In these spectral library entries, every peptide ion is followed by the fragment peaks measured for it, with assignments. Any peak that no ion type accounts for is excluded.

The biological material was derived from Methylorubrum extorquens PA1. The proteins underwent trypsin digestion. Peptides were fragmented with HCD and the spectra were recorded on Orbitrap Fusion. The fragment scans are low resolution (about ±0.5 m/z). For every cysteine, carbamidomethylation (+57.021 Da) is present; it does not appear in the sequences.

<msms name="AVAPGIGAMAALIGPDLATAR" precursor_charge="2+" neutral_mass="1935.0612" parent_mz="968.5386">
<moz>171.1 175.1 481.3 531.3 538.5 743.5 782.5 800.5 801.5 848.4 883.8 896.6 913.6 914.6 1026.7 1097.6 1098.6 1168.8 1169.7 1299.8 1427.8 1428.8</moz>
<relInt>16 12 12 12 12 28 17 100 41 99 20 15 46 24 34 26 13 36 25 15 13 14</relInt>
<assignment>"b2" "y1" "a6" "y5" "a7" "y7" "y8-H2O" "y8" "y8 iso1" "y18^2" "y19^2" "y9-NH3" "y9" "y9 iso1" "y10" "y11" "y11 iso1" "y12" "y12 iso1" "y13" "y15" "y15 iso1"</assignment>
</msms>
Reliability: confident, 99%